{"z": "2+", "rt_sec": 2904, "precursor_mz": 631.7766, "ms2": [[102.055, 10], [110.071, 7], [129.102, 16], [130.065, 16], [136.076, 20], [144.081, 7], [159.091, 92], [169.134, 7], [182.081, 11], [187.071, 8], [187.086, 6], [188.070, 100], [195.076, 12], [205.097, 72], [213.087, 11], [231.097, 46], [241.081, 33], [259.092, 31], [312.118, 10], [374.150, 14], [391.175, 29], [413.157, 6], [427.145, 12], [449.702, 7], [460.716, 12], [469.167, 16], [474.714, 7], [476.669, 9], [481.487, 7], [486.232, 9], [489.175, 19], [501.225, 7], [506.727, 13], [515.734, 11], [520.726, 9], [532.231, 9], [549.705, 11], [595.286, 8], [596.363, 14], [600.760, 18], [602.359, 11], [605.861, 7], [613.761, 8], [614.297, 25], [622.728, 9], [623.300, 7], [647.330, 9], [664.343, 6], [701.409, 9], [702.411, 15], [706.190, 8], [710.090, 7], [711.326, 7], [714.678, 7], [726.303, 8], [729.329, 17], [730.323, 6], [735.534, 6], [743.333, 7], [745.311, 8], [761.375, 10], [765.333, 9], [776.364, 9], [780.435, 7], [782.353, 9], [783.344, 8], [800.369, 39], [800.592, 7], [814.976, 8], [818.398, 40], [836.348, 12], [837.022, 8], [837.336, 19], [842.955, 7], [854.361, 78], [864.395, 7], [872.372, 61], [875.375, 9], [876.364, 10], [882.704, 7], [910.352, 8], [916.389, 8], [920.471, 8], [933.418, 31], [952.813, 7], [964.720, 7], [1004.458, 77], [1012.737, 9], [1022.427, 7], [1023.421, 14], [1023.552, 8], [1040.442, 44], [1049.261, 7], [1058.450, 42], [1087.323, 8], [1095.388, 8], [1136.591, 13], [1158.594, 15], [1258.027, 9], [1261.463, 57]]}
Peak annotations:
y1 +W	205.097
y2 +W	391.175
y4 +KQ	647.330
y5 +N	761.375
y6 +G	818.398
y7 +D	933.418
y8 +A	1004.458
b2 +EE	259.092
b8	872.372
b9 +W	1058.450
y1-18	187.086
y3-18	501.225
y7-17	916.389
b2-18	241.081
b3-18	312.118
b4-18	427.145
b7-18	726.303
b8-18	854.361
b9-18	1040.442
b9-18^2	520.726
a1	102.055
a2	231.097
int. AD	187.071
imm. W	159.091
Sequence: EEADGNKQWW (confidence 99%)
Theoretical neutral mass: 1261.5364 Da
Cleavages seen: 7 of 9
Protein: Oxygen-dependent coproporphyrinogen-III oxidase, mitochondrial (CPOX, P36551)
Precursor neutral mass: 1261.539 Da
Order not fixed by the main ion series: K7-Q8

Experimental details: Sampled organism(s): Homo sapiens. The sample: strain: C8166; material: T cell line cells; treatment: HIV-1 IIIB infection; extract: HLA class I-bound peptides (W6/32 immunoprecipitation). The spectra come from peptides that were not subjected to protease digestion. Instrument | Orbitrap Fusion Lumos.